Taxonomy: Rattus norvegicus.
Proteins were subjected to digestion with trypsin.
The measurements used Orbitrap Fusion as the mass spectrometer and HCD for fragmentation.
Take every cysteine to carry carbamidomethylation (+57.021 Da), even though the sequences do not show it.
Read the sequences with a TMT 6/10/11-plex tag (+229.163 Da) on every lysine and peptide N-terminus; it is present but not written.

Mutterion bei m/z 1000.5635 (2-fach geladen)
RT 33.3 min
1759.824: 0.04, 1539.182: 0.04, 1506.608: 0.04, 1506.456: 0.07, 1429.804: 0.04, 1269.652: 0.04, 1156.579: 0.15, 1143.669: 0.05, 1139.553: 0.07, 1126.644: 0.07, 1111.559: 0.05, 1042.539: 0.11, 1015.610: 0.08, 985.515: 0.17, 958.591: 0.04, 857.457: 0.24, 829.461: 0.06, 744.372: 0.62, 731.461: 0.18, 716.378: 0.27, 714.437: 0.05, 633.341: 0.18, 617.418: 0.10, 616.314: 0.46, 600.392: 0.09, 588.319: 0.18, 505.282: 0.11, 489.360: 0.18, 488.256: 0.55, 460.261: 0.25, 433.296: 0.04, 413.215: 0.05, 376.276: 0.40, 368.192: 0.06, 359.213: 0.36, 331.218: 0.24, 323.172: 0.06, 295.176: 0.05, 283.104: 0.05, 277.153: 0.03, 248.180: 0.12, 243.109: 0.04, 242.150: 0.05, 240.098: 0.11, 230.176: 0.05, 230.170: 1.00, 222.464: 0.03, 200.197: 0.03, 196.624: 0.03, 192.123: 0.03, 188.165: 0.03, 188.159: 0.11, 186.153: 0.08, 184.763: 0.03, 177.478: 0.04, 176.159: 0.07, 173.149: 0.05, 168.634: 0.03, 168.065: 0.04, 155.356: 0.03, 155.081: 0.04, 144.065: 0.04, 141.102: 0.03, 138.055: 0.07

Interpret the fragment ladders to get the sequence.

Neutral mass 1999.112 Da (precursor m/z 1000.5635, 2+).

Starting from water plus a proton (19.018), the y series reads from the C-terminus:
y1 376.276: +357.258 = K(+229.16)
y2 489.360: +113.084 = L/I
y3 617.418: +128.058 = Q
y4 731.461: +114.043 = N
y6 958.591: +227.130 = possibly A + R, or L/I + N, or Q + V (order not shown)
y7 1015.610: +57.019 = G
y8 1143.669: +128.059 = Q
Going from the last y ion to the whole peptide (MH+): 856.45 = a gap, left open

Starting from a proton (1.007), the b series reads from the N-terminus:
b1 359.213: +358.206 = E with the terminal +229.16
b2 488.256: +129.043 = E
b3 616.314: +128.058 = Q
b4 744.372: +128.058 = Q
b5 857.457: +113.085 = L/I
b6 985.515: +128.058 = Q
b7 1042.539: +57.024 = G
b8 1156.579: +114.040 = N
b9 1269.652: +113.073 = L/I

Record: peptide EEQQLQGNINQLK, matched; mass 1999.110 Da, calculated. The mass differences alone cannot distinguish L from I.

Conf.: 99%
Annotation: 230.170 tag ion; 242.150 QL internal; 243.109 NQ internal; 331.218 a1; 359.213 b1; 376.276 y1; 413.215 LQGN internal; 460.261 a2; 488.256 b2; 489.360 y2; 588.319 a3; 600.392 y3-NH3; 616.314 b3; 617.418 y3; 714.437 y4-NH3; 716.378 a4; 731.461 y4; 744.372 b4; 829.461 a5; 857.457 b5; 958.591 y6; 985.515 b6; 1015.610 y7; 1042.539 b7; 1126.644 y8-NH3; 1139.553 b8-NH3; 1143.669 y8; 1156.579 b8; 1269.652 b9